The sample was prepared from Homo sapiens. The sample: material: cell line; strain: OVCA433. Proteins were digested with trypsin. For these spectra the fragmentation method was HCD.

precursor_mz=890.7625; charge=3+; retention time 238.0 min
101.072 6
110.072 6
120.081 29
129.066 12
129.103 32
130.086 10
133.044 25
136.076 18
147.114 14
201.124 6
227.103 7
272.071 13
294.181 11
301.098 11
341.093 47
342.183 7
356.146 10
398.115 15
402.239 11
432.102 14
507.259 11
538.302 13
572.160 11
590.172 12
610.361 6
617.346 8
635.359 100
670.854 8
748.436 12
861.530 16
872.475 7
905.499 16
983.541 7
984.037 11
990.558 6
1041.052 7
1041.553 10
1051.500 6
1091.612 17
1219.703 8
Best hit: [-17.0265]-QC[+57.0215]C[+57.0215]GTDGVEANYIKTEILPPFFK (very high, 99%)
PTMs: cyclisation to pyroglutamate on the N-terminus, carbamidomethylation on C2 and carbamidomethylation on C3 | Molecular formula: C120H180N28O37S2 | Calculated mass: 2669.2506 Da | Precursor mass error: +5.7 ppm | Bonds covered: 14 of 22 | Observed mass: 2669.266 Da | Order not fixed by the main ion series: Q1-C2, G4-T5, G7-V8, E9-I13, P20-F21
Fragment matches:
147.114 y1
294.181 y2
538.302 y4
635.359 y5
748.436 y6
861.530 y7
990.558 y8
1091.612 y9
1219.703 y10
610.361 y10²⁺
905.499 y15²⁺
983.541 y17²⁺
1041.052 y18²⁺
272.071 b2
432.102 b3
590.172 b5
129.103 y1-H2O
130.086 y1-NH3
572.160 b5-H2O
342.183 internal PPF
101.072 imm. Q
120.081 imm. F
133.044 imm. C(cam)
136.076 imm. Y
984.037 y17²⁺ 13C
1041.553 y18²⁺ 13C